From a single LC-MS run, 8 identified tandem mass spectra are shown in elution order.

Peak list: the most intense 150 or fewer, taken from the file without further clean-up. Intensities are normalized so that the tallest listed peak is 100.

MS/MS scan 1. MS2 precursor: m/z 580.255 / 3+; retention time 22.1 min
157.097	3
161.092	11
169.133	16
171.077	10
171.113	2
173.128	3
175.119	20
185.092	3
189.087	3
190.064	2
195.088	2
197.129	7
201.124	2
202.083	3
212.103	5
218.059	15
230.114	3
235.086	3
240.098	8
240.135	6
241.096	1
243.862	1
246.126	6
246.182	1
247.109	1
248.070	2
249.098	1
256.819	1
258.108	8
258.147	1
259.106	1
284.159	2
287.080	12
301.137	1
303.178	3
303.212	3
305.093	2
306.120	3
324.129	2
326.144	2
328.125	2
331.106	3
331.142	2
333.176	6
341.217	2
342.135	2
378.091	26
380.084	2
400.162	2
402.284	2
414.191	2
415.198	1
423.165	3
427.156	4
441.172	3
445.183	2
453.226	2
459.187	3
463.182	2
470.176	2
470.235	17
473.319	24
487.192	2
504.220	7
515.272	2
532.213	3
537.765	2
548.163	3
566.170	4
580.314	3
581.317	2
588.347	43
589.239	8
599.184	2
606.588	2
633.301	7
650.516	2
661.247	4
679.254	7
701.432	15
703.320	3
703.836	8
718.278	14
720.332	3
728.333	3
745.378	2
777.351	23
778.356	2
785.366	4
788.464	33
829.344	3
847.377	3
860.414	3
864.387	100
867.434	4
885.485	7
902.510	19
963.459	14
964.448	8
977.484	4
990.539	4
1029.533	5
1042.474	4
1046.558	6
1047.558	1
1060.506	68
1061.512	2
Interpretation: TSC[Carbamidomethyl]GC[Carbamidomethyl]LPVSGSYHGEK
Estimated probability: 0.99
PTMs: carbamidomethylation on C3 and carbamidomethylation on C5; Chemical formula: C71H111N21O26S2; Share of listed intensity explained: 45%; Precursor neutral mass: 1737.743 Da
Assignments:
  333.176 y3
  470.235 y4
  633.301 y5
  720.332 y6
  777.351 y7
  864.387 y8
  963.459 y9
  1060.506 y10
  189.087 b2
  566.170 b5
  679.254 b6
  258.147 y2-H2O
  171.077 b2-H2O
  331.106 b3-H2O
  548.163 b5-H2O
  661.247 b6-H2O
  161.092 a2
  284.159 PVS internal
  287.080 SC[Carbamidomethyl]G-H2O internal
  305.093 SC[Carbamidomethyl]G internal
  306.120 HGE-H2O internal
  324.129 HGE internal
  331.142 GC[Carbamidomethyl]L internal
  378.091 C[Carbamidomethyl]GC[Carbamidomethyl] internal
  445.183 GSYH internal
  487.192 YHGE internal
  778.356 y7 iso1
  1061.512 y10 iso1

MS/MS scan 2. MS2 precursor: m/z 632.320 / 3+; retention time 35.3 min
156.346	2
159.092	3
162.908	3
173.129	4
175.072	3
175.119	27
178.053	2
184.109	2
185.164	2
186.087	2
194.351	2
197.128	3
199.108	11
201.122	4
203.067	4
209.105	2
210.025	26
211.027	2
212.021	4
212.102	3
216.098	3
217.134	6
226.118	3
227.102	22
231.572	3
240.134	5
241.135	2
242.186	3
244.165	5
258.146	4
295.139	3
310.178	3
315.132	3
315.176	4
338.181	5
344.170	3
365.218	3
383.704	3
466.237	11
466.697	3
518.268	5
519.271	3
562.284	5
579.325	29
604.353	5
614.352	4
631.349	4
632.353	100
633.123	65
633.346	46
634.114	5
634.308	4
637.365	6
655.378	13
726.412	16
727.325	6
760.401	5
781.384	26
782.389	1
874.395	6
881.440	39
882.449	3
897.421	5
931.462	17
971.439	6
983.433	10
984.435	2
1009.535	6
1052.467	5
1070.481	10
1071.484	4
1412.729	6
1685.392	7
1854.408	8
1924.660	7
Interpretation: KLTPNTAVSSDSDIQYR
Estimated probability: 0.99
PTMs: none; Chemical formula: C80H131N23O30; Share of listed intensity explained: 26%; Precursor neutral mass: 1893.938 Da
Assignments:
  175.119 y1
  338.181 y2
  466.237 y3
  579.325 y4
  781.384 y6
  983.433 y8
  1070.481 y9
  242.186 b2
  655.378 b6
  726.412 b7
  1052.467 y9-H2O
  637.365 b6-H2O
  240.134 AVS-H2O internal
  258.146 AVS internal
  241.135 AVS-H2O internal iso1
  782.389 y6 iso1
  984.435 y8 iso1
  1071.484 y9 iso1

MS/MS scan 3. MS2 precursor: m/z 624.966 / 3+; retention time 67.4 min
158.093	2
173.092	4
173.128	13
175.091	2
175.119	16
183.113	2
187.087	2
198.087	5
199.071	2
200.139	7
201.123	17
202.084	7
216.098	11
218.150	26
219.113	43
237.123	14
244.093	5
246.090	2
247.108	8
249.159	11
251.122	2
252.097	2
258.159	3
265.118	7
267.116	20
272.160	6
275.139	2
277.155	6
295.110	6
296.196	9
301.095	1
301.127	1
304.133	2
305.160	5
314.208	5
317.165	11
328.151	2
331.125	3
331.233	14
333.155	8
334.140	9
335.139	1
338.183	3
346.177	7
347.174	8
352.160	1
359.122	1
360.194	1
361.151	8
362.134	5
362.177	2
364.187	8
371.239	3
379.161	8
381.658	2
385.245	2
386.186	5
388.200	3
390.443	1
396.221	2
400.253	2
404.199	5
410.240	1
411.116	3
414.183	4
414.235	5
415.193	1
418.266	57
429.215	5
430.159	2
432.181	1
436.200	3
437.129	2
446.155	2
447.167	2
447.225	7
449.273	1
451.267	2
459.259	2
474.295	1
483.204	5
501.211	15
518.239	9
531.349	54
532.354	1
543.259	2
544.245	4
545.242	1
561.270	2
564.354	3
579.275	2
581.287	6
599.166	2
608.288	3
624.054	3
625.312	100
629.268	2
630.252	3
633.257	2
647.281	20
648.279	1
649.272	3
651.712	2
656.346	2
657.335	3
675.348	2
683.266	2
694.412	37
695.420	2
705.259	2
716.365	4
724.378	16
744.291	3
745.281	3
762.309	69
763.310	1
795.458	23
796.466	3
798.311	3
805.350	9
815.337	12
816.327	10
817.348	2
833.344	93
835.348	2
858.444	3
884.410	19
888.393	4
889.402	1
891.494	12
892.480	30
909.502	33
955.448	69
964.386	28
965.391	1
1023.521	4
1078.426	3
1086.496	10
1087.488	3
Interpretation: KGMSNEDAMNAYISLAR selected as M+2
Estimated probability: 0.99
PTMs: none; Chemical formula: C77H127N23O27S2; Share of listed intensity explained: 28%; Precursor neutral mass: 1871.876 Da (M+2 peak)
Assignments:
  175.119 y1
  317.165 b3
  404.199 b4
  518.239 b5
  647.281 b6
  762.309 b7
  381.658 b7²⁺
  833.344 b8
  964.386 b9
  1078.426 b10
  158.093 y1-NH3
  386.186 b4-H2O
  501.211 b5-NH3
  629.268 b6-H2O
  630.252 b6-NH3
  744.291 b7-H2O
  745.281 b7-NH3
  815.337 b8-H2O
  805.350 a8
  272.160 SLA internal
  296.196 ISL-H2O internal
  314.208 ISL internal
  331.125 SNE internal
  346.177 YIS-H2O internal
  359.122 NED internal
  364.187 YIS internal
  385.245 ISLA internal
  430.159 NEDA internal
  446.155 SNED internal
  648.279 b6 iso1
  763.310 b7 iso1
  965.391 b9 iso1

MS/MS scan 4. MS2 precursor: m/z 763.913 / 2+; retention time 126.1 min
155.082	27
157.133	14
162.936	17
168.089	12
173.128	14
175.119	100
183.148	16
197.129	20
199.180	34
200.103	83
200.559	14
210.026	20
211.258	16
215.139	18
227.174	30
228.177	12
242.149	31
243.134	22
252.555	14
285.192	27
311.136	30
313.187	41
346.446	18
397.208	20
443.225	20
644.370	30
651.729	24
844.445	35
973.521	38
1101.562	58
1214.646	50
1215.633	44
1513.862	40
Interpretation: AGALLEQAEQLLDR
Estimated probability: 0.90
PTMs: none; Chemical formula: C65H111N19O23; Share of listed intensity explained: 58%; Precursor neutral mass: 1525.811 Da
Assignments:
  175.119 y1
  644.370 y5
  844.445 y7
  1101.562 y9
  1214.646 y10
  200.103 b3
  313.187 b4
  285.192 a4
  199.180 LL-CO internal
  215.139 LE-CO internal
  227.174 LL internal
  242.149 QL internal
  243.134 LE internal
  228.177 LL internal iso1

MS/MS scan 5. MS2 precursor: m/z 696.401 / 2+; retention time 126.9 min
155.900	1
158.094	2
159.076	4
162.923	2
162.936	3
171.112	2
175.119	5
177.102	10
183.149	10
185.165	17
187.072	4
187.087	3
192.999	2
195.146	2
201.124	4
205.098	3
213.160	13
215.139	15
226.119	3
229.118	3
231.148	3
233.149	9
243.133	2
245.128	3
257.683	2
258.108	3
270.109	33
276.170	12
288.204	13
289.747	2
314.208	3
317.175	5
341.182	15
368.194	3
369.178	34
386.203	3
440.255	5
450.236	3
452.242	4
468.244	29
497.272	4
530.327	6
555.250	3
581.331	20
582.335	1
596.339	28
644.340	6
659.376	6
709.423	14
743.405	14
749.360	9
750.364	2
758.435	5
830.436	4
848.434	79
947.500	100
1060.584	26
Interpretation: GFFKPGDVVIVLT
Estimated probability: 0.99
PTMs: none; Chemical formula: C68H106N14O17; Share of listed intensity explained: 68%; Precursor neutral mass: 1390.787 Da
Assignments:
  233.149 y2
  205.098 b2
  749.360 b7
  848.434 b8
  947.500 b9
  1060.584 b10
  215.139 y2-H2O
  314.208 y3-H2O
  659.376 y12-NH3²⁺
  187.087 b2-H2O
  177.102 a2
  185.165 VI-CO internal
  213.160 VI internal
  270.109 PGD internal
  276.170 FK internal
  369.178 PGDV internal
  468.244 PGDVV internal
  581.331 PGDVVI internal
  582.335 PGDVVI internal iso1
  750.364 b7 iso1

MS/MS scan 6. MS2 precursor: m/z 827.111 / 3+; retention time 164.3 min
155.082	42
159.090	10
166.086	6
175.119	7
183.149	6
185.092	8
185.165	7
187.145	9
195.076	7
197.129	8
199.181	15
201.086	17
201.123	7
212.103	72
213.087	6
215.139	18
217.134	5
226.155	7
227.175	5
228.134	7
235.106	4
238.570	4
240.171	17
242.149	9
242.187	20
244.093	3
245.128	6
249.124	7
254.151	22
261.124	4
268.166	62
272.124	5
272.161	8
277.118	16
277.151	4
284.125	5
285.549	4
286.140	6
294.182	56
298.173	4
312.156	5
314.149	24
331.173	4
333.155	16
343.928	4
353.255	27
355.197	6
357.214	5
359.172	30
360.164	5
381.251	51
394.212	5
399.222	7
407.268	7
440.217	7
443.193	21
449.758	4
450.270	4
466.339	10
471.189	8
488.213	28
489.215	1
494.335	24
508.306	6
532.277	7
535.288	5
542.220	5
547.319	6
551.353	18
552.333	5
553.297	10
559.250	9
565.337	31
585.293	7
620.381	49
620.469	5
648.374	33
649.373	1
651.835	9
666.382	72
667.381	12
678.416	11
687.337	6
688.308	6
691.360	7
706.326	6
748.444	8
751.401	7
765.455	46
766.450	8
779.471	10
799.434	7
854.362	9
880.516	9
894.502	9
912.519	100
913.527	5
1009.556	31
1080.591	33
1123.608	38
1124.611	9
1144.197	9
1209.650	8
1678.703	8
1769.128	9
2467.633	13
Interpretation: PGILLGDVFPNFEAETTIGTIKF
Estimated probability: 0.99
PTMs: none; Chemical formula: C117H179N25O34; Share of listed intensity explained: 72%; Precursor neutral mass: 2478.311 Da
Assignments:
  166.086 y1
  294.182 y2
  407.268 y3
  508.306 y4
  565.337 y5
  678.416 y6
  779.471 y7
  880.516 y8
  1080.591 y10
  1209.650 y11
  155.082 b2
  268.166 b3
  381.251 b4
  494.335 b5
  551.353 b6
  666.382 b7
  765.455 b8
  912.519 b9
  1009.556 b10
  1123.608 b11
  277.151 y2-NH3
  547.319 y5-H2O
  532.277 y10-NH3²⁺
  648.374 b7-H2O
  894.502 b9-H2O
  240.171 a3
  353.255 a4
  466.339 a5
  187.145 TI-CO internal
  197.129 TI-H2O internal
  199.181 IL-CO internal
  201.086 EA internal
  212.103 PN internal
  215.139 TI internal
  217.134 FP-CO internal
  227.175 IL internal
  242.187 IK internal
  245.128 FP internal
  249.124 FE-CO internal
  254.151 TIG-H2O internal
  272.124 GDV internal
  272.161 TIG internal
  277.118 FE internal
  286.140 LGD internal
  359.172 FPN internal
  399.222 LLGD internal
  488.213 PNFE internal
  559.250 PNFEA internal
  489.215 PNFE internal iso1
  649.373 b7-H2O iso1
  667.381 b7 iso1
  913.527 b9 iso1
  1124.611 b11 iso1

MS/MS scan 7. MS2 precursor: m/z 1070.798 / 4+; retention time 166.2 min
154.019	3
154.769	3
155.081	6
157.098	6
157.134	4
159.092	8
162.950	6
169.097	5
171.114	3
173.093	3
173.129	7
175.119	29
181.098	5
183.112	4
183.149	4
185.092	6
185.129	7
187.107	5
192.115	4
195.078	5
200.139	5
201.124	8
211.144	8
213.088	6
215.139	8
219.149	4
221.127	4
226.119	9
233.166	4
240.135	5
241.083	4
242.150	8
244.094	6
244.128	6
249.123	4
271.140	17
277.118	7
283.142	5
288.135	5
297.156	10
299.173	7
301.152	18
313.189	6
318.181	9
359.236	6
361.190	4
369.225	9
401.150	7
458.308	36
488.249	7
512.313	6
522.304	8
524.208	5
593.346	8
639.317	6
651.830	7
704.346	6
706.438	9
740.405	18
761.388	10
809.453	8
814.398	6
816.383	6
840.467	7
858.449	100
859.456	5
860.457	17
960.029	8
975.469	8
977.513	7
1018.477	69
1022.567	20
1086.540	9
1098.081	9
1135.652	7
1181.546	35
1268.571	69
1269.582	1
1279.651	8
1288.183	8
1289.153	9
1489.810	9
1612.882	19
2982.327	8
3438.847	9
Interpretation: NSVFQQGMKNKILIFGLFEETALAAFLSYC[Carbamidomethyl]PGMDVALR selected as M+1
Estimated probability: 0.90
PTMs: carbamidomethylation on C30; Chemical formula: C195H304N48O54S3; Share of listed intensity explained: 53%; Precursor neutral mass: 4279.163 Da (M+1 peak)
Assignments:
  175.119 y1
  359.236 y3
  458.308 y4
  761.388 y7
  858.449 y8
  1018.477 y9
  1181.546 y10
  1268.571 y11
  301.152 b3
  704.346 b6
  960.029 b17²⁺
  1098.081 b19²⁺
  283.142 b3-H2O
  155.081 PG internal
  157.134 AL-CO internal
  169.097 SV-H2O internal
  171.114 GL internal
  173.093 TA internal
  173.129 LS-CO internal
  183.112 LS-H2O internal
  185.129 AL internal
  187.107 SV internal
  201.124 LS internal
  249.123 FE-CO internal
  277.118 FE internal
  318.181 IFG internal
  401.150 PGMD internal
  859.456 y8 iso1
  1269.582 y11 iso1

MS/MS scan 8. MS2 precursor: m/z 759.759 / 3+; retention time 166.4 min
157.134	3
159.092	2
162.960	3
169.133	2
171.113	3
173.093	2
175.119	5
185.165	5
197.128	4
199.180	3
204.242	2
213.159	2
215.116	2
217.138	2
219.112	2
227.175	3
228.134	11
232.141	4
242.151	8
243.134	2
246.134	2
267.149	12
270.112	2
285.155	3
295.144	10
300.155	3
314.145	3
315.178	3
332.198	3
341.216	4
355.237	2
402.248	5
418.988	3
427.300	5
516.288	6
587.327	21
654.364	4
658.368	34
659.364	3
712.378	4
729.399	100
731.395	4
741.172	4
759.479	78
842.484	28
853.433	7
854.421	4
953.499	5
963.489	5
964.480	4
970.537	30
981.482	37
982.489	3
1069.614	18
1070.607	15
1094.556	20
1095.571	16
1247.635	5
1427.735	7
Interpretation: FFMKDAIQLIVQIAAANGIGR selected as M+1
Estimated probability: 0.99
PTMs: none; Chemical formula: C104H170N28O27S; Share of listed intensity explained: 68%; Precursor neutral mass: 2276.255 Da (M+1 peak)
Assignments:
  175.119 y1
  232.141 y2
  402.248 y4
  516.288 y5
  587.327 y6
  658.368 y7
  729.399 y8
  842.484 y9
  970.537 y10
  1069.614 y11
  295.144 b2
  853.433 b7
  981.482 b8
  1094.556 b9
  215.116 y2-NH3
  712.378 y8-NH3
  963.489 b8-H2O
  267.149 a2
  171.113 GI internal
  185.165 IV-CO internal
  199.180 LI-CO internal
  213.159 IV internal
  227.175 LI internal
  228.134 VQ internal
  242.151 IQ internal
  285.155 NGI internal
  300.155 DAI internal
  314.145 AANG internal
  341.216 IVQ internal
  355.237 IQL internal
  982.489 b8 iso1

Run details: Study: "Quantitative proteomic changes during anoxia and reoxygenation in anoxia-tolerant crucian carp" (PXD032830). Sample conditions: organism: Carassius carassius. The proteins underwent trypsin digestion. Source instrument: Q Exactive.